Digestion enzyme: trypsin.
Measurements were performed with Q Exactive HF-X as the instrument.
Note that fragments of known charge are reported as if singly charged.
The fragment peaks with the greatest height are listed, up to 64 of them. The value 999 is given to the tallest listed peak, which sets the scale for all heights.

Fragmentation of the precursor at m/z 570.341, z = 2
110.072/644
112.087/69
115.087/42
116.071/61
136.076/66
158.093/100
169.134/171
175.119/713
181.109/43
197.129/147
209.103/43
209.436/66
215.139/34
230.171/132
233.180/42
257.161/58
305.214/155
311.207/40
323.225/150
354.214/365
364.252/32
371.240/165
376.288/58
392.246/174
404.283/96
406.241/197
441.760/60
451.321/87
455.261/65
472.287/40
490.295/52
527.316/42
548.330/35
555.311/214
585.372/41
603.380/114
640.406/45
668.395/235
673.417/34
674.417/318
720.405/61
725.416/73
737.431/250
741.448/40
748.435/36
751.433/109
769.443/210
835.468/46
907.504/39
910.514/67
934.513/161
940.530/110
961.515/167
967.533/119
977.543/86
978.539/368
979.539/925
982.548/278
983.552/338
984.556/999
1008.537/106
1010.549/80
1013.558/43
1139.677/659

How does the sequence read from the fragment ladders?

Given a precursor m/z of 570.341 and a charge of 2+, the neutral mass equals 1138.667 Da.

y series read C-terminus first; origin at water plus a proton (19.018):
y1 175.119: +156.101 = R
y3 371.240: +196.121 = a gap consistent with P + V
y4 472.287: +101.047 = T
y5 585.372: +113.085 = L/I
y6 748.435: +163.063 = Y
Last y ion to whole peptide (MH+): 391.24 = S with the terminal +304.21

b ladder as read from the N-terminus, with a proton (1.007) as the base:
b1 392.246: +391.239 = S with the terminal +304.21
b2 555.311: +163.065 = Y
b3 668.395: +113.084 = L/I
b4 769.443: +101.048 = T
Mass difference, last b ion to MH+ minus H2O: 352.22 = a gap that this step does not resolve

Reading, N- to C-terminus: (tmtpro)-SYLT<196.121>R (unresolved stretches are given as masses). Leu and Ile weigh the same, so both are written L.

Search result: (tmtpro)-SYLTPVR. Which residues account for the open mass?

- PV: calculated 196.121, observed 196.121
Peptide mass: 1138.667 Da (calculated).

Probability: 98%
Fragment annotation: {"175.12": "y1", "371.24": "y3", "472.29": "y4", "585.37": "y5", "748.44": "y6", "392.25": "b1", "555.31": "b2", "668.40": "b3", "769.44": "b4", "158.09": "y1-NH3", "257.16": "y2-NH3", "354.21": "y3-NH3", "455.26": "y4-NH3", "751.43": "b4-H2O", "364.25": "a1", "527.32": "a2", "741.45": "a4", "1139.68": "prec", "112.09": "imm R-NH3", "136.08": "imm Y", "305.21": "whole tag"}